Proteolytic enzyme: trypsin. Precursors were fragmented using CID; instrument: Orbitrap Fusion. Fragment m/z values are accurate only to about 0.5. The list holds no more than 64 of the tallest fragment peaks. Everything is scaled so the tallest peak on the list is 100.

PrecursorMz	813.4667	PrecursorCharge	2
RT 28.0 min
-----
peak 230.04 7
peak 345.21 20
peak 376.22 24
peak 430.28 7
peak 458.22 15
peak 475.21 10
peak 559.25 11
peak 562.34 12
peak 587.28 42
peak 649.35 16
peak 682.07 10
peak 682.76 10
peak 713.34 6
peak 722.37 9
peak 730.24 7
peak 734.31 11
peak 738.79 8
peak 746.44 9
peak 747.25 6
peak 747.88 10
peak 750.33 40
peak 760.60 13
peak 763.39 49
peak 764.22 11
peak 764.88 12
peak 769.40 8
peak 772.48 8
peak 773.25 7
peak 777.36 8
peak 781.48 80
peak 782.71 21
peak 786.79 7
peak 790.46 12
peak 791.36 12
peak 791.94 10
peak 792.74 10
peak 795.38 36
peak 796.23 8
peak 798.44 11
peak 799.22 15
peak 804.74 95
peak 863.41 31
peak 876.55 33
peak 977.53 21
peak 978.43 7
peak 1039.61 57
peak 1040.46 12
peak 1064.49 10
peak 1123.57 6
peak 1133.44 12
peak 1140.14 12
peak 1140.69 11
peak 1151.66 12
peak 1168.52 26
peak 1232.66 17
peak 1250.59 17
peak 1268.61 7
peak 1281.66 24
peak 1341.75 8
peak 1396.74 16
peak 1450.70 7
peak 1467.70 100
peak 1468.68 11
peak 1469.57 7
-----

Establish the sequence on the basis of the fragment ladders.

A precursor at m/z 813.4667 with charge 2+ means a neutral mass of 1624.919 Da.

Here is the y series, read from the C-terminus and starting from water plus a proton (19.018):
y1 376.22: +357.20 = K(+229.16)
y2 475.21: +98.99 = V
y3 562.34: +87.13 = S
y4 649.35: +87.01 = S
y5 763.39: +114.04 = N
y6 876.55: +113.16 = L/I
y7 1039.61: +163.06 = Y
y8 1168.52: +128.91 = E
y9 1281.66: +113.14 = L/I
From the last y ion to the intact peptide (MH+): 344.27 = D with the terminal +229.16

b ladder as read from the N-terminus, with a proton (1.007) as the base:
b1 345.21: +344.20 = D with the terminal +229.16
b2 458.22: +113.01 = L/I
b3 587.28: +129.06 = E
b4 750.33: +163.05 = Y
b5 863.41: +113.08 = L/I
b6 977.53: +114.12 = N
b7 1064.49: +86.96 = S
b 1250.59: +186.10 = a gap (could be W, or A + D, or E + G, or S + V, in either order)
Whole peptide (MH+, less water) minus the last b ion: 357.33 = K(+229.16)

Assigned peptide [TMT6plex]-DLEYLNSSVK[TMT6plex], theoretical mass 1624.908 Da. Caveat: nothing in these steps tells L from I.

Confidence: very high, 99%
Peak identities: y1 376.22; y2 475.21; y3 562.34; y4 649.35; y5 763.39; y6 876.55; y7 1039.61; y8 1168.52; y9 1281.66; b1 345.21; b2 458.22; b3 587.28; b4 750.33; b5 863.41; b6 977.53; b7 1064.49; b9 1250.59; y5-NH3 746.44; b8-H2O 1133.44; b9-H2O 1232.66; a2 430.28; a3 559.25; a4 722.37; a8 1123.57; b8 or y8-NH3 1151.66; precursor-H2O++ 804.74; y5 isotope 764.22; b6 isotope 978.43; y7 isotope 1040.46